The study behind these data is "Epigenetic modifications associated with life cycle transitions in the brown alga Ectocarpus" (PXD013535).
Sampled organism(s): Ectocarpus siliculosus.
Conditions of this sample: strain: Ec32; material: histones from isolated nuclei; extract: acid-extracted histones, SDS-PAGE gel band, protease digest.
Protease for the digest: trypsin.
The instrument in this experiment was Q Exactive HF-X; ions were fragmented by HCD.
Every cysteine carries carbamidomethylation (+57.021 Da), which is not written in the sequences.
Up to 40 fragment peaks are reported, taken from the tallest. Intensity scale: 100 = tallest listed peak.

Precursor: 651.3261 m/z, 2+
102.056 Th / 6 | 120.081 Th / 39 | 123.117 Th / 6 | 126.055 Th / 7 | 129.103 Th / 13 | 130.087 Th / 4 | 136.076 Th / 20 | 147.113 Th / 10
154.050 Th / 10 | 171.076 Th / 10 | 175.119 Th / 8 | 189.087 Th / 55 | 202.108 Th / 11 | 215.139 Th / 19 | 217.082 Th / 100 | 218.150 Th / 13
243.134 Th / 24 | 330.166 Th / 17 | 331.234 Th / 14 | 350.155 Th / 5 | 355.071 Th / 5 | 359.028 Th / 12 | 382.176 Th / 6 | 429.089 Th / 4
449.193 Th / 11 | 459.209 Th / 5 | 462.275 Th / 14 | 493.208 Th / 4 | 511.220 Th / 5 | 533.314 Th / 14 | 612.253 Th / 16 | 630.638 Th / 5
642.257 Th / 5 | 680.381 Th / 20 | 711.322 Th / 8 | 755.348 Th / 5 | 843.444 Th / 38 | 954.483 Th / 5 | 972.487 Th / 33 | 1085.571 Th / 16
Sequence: SEIEYFAMLAK
Confidence: 99%
Theoretical neutral mass: 1300.6373 Da
Explained intensity: 79%
Bonds covered: 9 of 10
From protein: Ribosomal protein rpl30 (Esi_0043_0146, D8LN84)
Residues the ladder does not order: S1-E2
Peak annotations: E immonium = 102.056 | F immonium = 120.081 | y1-H2O = 129.103 | y1-NH3 = 130.087 | Y immonium = 136.076 | y1 = 147.113 | a2 = 189.087 | internal EI-CO = 215.139 | b2 = 217.082 | y2 = 218.150 | internal EI = 243.134 | b3 = 330.166 | y3 = 331.234 | internal FAM = 350.155 | internal YFA = 382.176 | b4 = 459.209 | y4 = 462.275 | internal EYFA = 511.220 | y5 = 533.314 | y6 = 680.381 | y7 = 843.444 | y8-H2O = 954.483 | y8 = 972.487 | y9 = 1085.571